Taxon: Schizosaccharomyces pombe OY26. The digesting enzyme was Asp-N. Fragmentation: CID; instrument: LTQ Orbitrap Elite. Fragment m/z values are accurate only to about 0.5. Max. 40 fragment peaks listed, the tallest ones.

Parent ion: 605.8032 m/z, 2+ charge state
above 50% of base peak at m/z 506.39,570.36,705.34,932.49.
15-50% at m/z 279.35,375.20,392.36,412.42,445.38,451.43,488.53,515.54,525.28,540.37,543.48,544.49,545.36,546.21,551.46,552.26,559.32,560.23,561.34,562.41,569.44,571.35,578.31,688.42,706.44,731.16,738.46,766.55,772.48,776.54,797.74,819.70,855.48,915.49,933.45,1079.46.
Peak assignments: 279.35 (y2 +FL); 392.36 (y3 +L); 506.39 (y4 +N); 766.55 (y6 +FL); 445.38 (b4); 705.34 (b6 +FL); 932.49 (b8 +NL); 1079.46 (b9 +F); 915.49 (b8-NH3); 706.44 (b6 iso1); 933.45 (b8 iso1)
Suggested sequence: DAEEFLNLFL
Certainty: 99%
Molecular formula: C57H83N11O18; Calculated monoisotopic mass: 1209.5918 Da; Matched intensity: 35%; Cleavages seen: 5 of 9; Source protein: Probable ubiquitin carboxyl-terminal hydrolase 3 (ubp3, O94269); Protein's organism: Schizosaccharomyces pombe; Precursor neutral mass: 1209.592 Da; Residues the ladder does not order: D1-E4, F5-L6